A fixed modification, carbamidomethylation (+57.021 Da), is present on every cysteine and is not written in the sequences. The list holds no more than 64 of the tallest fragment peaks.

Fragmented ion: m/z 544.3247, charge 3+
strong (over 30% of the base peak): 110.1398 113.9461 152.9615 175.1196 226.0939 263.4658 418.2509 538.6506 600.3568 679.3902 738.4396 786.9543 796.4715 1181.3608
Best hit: RGPPSLARPVPAGTVR
How sure: probable
Modifications: none; Molecular formula: C71H123N25O19; Monoisotopic mass: 1629.9427 Da; Precursor mass error: +5.9 ppm; Share of listed intensity explained: 39%; Source protein: Synemin (SYNM, A0ABM5EWV9); Species: Pogona vitticeps; Measured neutral mass: 1629.952 Da; Residues whose order the peaks leave open: R1-A7, P9-V15
Assigned peaks:
175.12: y_1
418.25: b_8^2
538.65: precursor-NH3^3
679.39: b_7
796.47: y_8

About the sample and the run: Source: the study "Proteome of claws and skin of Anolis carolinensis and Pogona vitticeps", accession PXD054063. The study's record names Anolis carolinensis and Pogona vitticeps. The study tests whether genes linked to claws (hair keratin homologs and epidermal differentiation complex genes EDYM1 and EDCCs) are expressed as proteins in lizard claws. Claws or claw-bearing toes and skin of the green anole and bearded dragon were compared by shotgun proteomics. Experimental condition: material: back skin. Proteins were digested with trypsin. Acquired on Orbitrap Exploris 480 with HCD.